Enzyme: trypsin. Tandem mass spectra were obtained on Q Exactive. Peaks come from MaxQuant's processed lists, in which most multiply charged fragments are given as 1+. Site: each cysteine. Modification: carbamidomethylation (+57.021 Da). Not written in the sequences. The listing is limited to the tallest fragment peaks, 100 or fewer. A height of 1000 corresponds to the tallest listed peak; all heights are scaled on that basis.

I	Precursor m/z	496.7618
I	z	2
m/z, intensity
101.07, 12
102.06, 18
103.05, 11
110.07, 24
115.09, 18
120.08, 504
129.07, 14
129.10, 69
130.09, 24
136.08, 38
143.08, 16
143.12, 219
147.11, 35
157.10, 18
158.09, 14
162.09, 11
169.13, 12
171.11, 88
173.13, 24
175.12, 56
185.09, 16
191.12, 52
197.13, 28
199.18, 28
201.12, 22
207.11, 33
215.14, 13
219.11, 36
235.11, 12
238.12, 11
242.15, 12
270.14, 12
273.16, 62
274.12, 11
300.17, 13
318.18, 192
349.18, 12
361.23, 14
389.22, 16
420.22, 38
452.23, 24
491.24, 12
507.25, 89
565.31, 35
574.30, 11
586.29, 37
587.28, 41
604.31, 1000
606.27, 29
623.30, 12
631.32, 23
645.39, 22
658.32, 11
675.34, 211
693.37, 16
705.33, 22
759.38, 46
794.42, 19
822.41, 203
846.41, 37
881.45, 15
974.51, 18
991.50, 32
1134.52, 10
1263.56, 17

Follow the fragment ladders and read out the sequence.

Precursor neutral mass is 991.509 Da (m/z 496.7618, charge state 2+).

y ions, from the C-terminus, starting at water plus a proton (19.018):
y1 175.12: +156.10 = R
y3 349.18: +174.06 = possibly S + S
y4 420.22: +71.04 = A
y5 507.25: +87.03 = S
y6 604.31: +97.06 = P
y7 675.34: +71.03 = A
y8 822.41: +147.07 = F
Last y ion to MH+: 170.11 = possibly A + V, or G + L/I (order not shown)

b series (read from the N-terminus; start 1.007, a proton):
b2 171.11: +170.10 = possibly A + V, or G + L/I (order not shown)
b3 318.18: +147.07 = F
b4 389.22: +71.04 = A

Combined: [170.10 Da]FAPSA[174.06 Da]R. These steps give only the mass of each gap.

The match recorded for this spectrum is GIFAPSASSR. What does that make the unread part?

- GI: calculated 170.106, observed 170.10
- SS: calculated 174.064, observed 174.06
Whole peptide: calculated 991.509 Da, measured 991.509.

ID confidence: near certain
Identified fragments: 175.12 (y1) | 349.18 (y3) | 420.22 (y4) | 507.25 (y5) | 604.31 (y6) | 675.34 (y7) | 822.41 (y8) | 171.11 (b2) | 318.18 (b3) | 389.22 (b4) | 158.09 (y1-NH3) | 586.29 (y6-H2O) | 587.28 (y6-NH3) | 658.32 (y7-NH3) | 300.17 (b3-H2O) | 143.12 (a2) | 361.23 (a4) | 157.10 (PS-CO internal) | 185.09 (PS internal) | 191.12 (FA-CO internal) | 219.11 (FA internal) | 120.08 (immonium F)